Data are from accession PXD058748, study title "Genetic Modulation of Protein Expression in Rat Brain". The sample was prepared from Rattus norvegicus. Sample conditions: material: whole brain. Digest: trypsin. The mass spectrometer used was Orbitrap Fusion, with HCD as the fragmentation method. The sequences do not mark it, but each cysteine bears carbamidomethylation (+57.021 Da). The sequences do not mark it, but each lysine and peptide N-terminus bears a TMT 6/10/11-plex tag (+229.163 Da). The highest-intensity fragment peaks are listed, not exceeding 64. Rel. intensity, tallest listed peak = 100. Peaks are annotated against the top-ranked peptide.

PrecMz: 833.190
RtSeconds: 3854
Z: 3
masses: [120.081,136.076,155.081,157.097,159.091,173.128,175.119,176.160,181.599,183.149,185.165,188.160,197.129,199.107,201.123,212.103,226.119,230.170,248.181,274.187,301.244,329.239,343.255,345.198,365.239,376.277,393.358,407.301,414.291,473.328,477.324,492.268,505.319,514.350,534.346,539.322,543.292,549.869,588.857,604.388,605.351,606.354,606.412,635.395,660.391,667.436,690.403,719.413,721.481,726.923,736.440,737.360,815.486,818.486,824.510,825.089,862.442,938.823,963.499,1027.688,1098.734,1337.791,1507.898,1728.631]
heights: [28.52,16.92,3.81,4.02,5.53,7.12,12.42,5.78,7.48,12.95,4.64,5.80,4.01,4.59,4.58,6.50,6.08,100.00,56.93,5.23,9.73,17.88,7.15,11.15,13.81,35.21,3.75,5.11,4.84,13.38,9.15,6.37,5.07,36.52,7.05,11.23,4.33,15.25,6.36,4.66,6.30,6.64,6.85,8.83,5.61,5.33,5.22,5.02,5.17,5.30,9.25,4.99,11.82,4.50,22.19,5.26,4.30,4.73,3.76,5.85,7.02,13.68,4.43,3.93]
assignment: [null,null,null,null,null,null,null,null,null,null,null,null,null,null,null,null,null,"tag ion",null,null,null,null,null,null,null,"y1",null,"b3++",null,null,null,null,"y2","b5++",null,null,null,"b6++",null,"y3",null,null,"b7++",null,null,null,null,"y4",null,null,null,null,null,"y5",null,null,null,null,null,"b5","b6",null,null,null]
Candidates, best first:
1) KLLVDAILNQLVDVEK, near certain, 98%
PTMs: only the fixed ones
Formula: C106[13C]12H204N23[15N]3O31
Cleavages seen: 9 of 15
Organism: Rattus norvegicus
Neutral mass: 2496.548 Da
Order taken from the database: K1-L3, V4-D5, L8-L11